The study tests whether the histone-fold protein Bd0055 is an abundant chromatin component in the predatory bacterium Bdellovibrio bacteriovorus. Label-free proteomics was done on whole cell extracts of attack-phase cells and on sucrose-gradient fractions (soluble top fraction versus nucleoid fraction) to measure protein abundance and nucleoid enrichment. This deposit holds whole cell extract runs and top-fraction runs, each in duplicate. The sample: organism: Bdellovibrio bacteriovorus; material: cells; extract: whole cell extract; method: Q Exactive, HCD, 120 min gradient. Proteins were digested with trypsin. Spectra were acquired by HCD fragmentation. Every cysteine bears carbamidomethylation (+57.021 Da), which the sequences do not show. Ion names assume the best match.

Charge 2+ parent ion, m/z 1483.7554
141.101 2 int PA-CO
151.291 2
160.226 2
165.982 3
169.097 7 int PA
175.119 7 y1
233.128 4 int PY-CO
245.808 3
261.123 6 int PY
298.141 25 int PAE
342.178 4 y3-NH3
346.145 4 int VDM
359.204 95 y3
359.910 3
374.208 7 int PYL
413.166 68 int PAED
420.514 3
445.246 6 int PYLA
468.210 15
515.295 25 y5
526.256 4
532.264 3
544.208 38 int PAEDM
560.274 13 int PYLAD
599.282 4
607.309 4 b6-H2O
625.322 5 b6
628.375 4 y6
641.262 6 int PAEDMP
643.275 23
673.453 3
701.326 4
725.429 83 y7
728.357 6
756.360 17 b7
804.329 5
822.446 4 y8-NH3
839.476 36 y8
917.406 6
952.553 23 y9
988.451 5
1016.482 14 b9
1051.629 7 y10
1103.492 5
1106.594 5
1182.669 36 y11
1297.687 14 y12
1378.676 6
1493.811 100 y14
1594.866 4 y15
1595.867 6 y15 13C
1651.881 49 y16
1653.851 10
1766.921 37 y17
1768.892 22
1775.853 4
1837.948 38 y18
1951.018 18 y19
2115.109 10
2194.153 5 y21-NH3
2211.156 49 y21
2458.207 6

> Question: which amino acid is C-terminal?
R (arginine).

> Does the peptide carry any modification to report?
The answer is no.

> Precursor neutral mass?
Take the m/z, subtract 1.00728, multiply what remains by 2, and you get 2965.496 Da.

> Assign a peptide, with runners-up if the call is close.
VLPAEDMPYLADGTPVDMVLNPLGVPSR
Probability: 99%